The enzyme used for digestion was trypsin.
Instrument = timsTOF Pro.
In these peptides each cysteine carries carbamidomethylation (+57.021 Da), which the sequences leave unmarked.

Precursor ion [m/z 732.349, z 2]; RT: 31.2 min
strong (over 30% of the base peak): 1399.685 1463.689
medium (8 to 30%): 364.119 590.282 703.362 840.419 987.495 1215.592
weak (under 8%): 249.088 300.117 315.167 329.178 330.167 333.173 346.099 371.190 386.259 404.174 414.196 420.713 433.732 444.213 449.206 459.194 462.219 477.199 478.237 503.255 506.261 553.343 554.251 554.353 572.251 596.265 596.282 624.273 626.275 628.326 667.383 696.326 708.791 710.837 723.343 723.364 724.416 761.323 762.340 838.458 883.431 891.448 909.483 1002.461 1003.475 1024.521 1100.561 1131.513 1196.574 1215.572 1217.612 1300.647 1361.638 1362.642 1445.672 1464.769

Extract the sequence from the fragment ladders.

The precursor at m/z 732.349 with charge 2+ has a neutral mass of 1462.683 Da.

y series, read from the C-terminus, starting from water plus a proton (19.018):
y ion 333.173: +314.155 = perhaps K + W, or Q + W (order unknown)
y ion 462.219: +129.046 = E
y ion 590.282: +128.063 = Q
y ion 703.362: +113.080 = L/I
y ion 840.419: +137.057 = H
y ion 987.495: +147.076 = F
y ion 1100.561: +113.066 = L/I
y ion 1215.592: +115.031 = D
y ion 1362.642: +147.050 = M(+15.99)
Intact peptide (MH+) less the final y ion: 101.05 = T

For the b series, read from the N-terminus and start from a proton (1.007):
b2 249.088: +248.081 = perhaps M(+15.99) + T (order unknown)
b3 364.119: +115.031 = D
b4 477.199: +113.080 = L/I
b5 624.273: +147.074 = F
b6 761.323: +137.050 = H
b8 1002.461: +241.138 = perhaps L/I + Q (order unknown)
b9 1131.513: +129.052 = E
From the last b ion to the whole peptide (MH+, less water): 314.17 = perhaps K + W (order unknown)

Combined: TM(ox)DLFHLQE[314.155 Da]. These steps give only the mass of each gap. L is written for L/I.

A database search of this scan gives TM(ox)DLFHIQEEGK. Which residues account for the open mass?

314.155 = EGK (calculated 314.159)
Peptide mass: 1462.676 Da (calculated).

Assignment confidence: confident
Ions assigned: y_3 = 333.173 | y_4 = 462.219 | y_5 = 590.282 | y_6 = 703.362 | y_7 = 840.419 | y_7++ = 420.713 | y_8 = 987.495 | y_9 = 1100.561 | y_10 = 1215.592 | y_11 = 1362.642 | b_2 = 249.088 | b_3 = 364.119 | b_4 = 477.199 | b_5 = 624.273 | b_6 = 761.323 | b_8 = 1002.461 | b_9 = 1131.513 | y_3-H2O = 315.167 | y_4-H2O = 444.213 | b_3-CH4SO = 300.117 | b_4-H2O = 459.194 | a_4 = 449.206 | precursor-H2O++ = 723.343 | precursor = 1463.689 | internal IQE = 371.190